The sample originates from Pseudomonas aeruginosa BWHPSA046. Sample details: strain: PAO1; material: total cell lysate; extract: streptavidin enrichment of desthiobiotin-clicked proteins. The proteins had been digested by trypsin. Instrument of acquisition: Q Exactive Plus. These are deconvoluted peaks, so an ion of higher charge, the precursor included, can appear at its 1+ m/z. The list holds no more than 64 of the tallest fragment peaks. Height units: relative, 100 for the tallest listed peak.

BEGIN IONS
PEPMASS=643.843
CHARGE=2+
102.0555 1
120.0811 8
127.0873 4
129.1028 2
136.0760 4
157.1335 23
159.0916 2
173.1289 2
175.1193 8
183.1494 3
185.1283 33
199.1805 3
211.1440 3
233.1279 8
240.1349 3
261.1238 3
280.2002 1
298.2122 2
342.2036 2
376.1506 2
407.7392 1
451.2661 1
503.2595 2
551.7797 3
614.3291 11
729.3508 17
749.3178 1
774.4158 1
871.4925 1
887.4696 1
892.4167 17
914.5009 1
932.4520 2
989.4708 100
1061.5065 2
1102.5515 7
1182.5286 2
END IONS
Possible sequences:
  AILPYDYYLR, 99%
Chemical formula: C63H91N13O16
Monoisotopic mass: 1285.6707 Da
Source protein: Glucose-6-phosphate isomerase (pgi, Q9HV67)
Taxon: Pseudomonas aeruginosa
Neutral mass: 1285.671 Da
Fragment matches: 175.1193 = y1 +R, 451.2661 = y3 +YL, 614.3291 = y4 +Y, 729.3508 = y5 +D, 892.4167 = y6 +Y, 989.4708 = y7 +P, 1102.5515 = y8 +L, 551.7797 = y8²⁺, 185.1283 = b2 +AI, 298.2122 = b3 +L, 280.2002 = b3-H2O, 157.1335 = a2, 183.1494 = internal LP-CO, 211.1440 = internal LP, 233.1279 = internal PY-CO, 261.1238 = internal PY, 376.1506 = internal PYD, 136.0760 = immonium Y